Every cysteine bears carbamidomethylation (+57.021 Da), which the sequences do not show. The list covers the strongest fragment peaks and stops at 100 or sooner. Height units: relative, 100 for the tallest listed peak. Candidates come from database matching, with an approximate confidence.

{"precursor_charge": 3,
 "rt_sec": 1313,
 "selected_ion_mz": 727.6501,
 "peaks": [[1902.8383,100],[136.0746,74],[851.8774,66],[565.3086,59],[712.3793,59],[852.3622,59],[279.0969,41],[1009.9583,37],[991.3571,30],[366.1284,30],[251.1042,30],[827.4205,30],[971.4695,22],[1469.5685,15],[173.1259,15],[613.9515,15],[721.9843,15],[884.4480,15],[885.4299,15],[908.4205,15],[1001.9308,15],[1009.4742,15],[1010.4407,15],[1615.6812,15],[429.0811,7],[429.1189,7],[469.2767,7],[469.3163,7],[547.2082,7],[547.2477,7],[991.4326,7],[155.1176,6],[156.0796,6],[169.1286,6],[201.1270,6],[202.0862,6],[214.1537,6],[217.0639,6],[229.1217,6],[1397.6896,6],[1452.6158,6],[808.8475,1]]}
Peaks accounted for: 565.3086 [y5]; 712.3793 [y6 +F]; 827.4205 [y7 +D]; 971.4695 [y9 +SG]; 1615.6812 [y14]; 851.8774 [y15²⁺ +S]; 908.4205 [y16²⁺ +L]; 1902.8383 [y17 +S]; 279.0969 [b2 +YD]; 366.1284 [b3 +S]; 1469.5685 [b13]; 251.1042 [a2]; 721.9843 [parent-NH3³⁺]; 136.0746 [imm(Y)]
Top hit: YDSLSEERDDSGDFGFSVR
Confidence: 90%
Mods: none; Chemical formula: C92H133N25O37; Precursor error: -0.4 ppm; Explained intensity: 62%; Residues whose order the peaks leave open: Y1-D2, E6-D10, S11-G12, G15-R19

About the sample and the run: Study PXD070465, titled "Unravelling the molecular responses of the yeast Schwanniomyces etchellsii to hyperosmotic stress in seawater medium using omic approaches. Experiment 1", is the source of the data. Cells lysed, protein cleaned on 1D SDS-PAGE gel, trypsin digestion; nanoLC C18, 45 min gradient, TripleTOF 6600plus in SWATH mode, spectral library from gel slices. Conditions of this sample: organism: Schwanniomyces etchellsii; strain: CECT 11406; material: yeast cells. Digestion: trypsin. Spectra from TripleTOF 6600+.